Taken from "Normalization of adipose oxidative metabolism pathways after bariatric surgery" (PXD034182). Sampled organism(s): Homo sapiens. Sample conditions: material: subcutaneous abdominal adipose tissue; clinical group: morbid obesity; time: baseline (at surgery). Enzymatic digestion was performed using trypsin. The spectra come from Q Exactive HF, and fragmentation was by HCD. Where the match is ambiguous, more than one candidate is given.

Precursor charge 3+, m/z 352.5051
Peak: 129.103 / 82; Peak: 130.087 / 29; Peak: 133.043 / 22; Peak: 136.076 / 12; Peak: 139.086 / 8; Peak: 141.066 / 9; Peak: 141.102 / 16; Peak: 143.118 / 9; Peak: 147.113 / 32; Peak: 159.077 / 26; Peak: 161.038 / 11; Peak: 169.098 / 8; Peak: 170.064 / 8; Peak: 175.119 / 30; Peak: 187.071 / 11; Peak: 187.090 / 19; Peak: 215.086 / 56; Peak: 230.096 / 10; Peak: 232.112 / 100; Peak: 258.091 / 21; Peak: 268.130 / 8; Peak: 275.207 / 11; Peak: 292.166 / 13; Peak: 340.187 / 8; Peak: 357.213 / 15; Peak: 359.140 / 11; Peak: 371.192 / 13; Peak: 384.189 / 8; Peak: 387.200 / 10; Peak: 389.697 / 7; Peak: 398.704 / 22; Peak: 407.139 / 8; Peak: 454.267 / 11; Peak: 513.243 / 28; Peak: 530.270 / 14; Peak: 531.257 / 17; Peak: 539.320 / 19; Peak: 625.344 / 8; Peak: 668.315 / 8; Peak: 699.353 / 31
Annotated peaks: 129.103 (y1-H2O) | 130.087 (y1-NH3) | 133.043 (a1) | 136.076 (imm Y) | 147.113 (y1) | 232.112 (a2) | 275.207 (y2) | 359.140 (int. PC[Carbamidomethyl]T) | 389.697 (y6-H2O^2+) | 398.704 (y6^2+) | 539.320 (y4) | 699.353 (y5)
Sequence: C[Carbamidomethyl]VPC[Carbamidomethyl]TYKK 99%
Mods: carbamidomethylation on C1 and carbamidomethylation on C4
Molecular formula: C45H74N12O13S2
Theoretical neutral mass: 1054.4940 Da
Mass error: -0.5 ppm
Cleavages seen: 5 of 7
Protein match: 1-acylglycerol-3-phosphate O-acyltransferase ABHD5 (ABHD5, Q8WTS1)
Residues: 45-52
Organism: Homo sapiens
Neutral mass: 1054.493 Da
Order taken from the database: C1-V2, T5-Y6